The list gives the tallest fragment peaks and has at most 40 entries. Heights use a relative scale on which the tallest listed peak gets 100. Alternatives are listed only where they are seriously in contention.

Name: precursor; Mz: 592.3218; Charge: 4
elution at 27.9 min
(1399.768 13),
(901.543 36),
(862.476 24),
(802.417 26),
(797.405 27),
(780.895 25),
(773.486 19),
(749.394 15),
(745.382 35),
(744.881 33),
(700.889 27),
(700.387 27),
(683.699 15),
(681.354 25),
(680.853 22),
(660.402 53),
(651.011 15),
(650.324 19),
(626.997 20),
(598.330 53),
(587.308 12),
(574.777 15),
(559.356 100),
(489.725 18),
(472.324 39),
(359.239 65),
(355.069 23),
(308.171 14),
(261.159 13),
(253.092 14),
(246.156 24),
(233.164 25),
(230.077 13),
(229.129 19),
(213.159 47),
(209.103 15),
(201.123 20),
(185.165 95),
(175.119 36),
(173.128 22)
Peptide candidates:
1. VIVAHDNIPNM[+57.0215]FGQITSLIAR [more likely than not]
Observed mass: 2365.258 Da
Peak assignments:
internal SL-CO 173.13
y1 175.12
a2 185.17
internal SL 201.12
internal AH 209.10
b2 213.16
y2-NH3 229.13
internal DN 230.08
y2 246.16
internal HD 253.09
internal VAH 308.17
y3 359.24
y4 472.32
y5 559.36
y6 660.40
b7 749.39
y7 773.49
b8 862.48
y8 901.54

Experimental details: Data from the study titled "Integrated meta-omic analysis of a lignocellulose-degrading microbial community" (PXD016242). Conditions of this sample: organism: SEM1b microbial consortium (Ruminiclostridium thermocellum, Coprothermobacter proteolyticus, Methanothermobacter thermautotrophicus and others); material: cells from culture; medium: spruce cellulose medium; time: 13 h. Enzyme: trypsin. Acquisition: HCD on Q Exactive.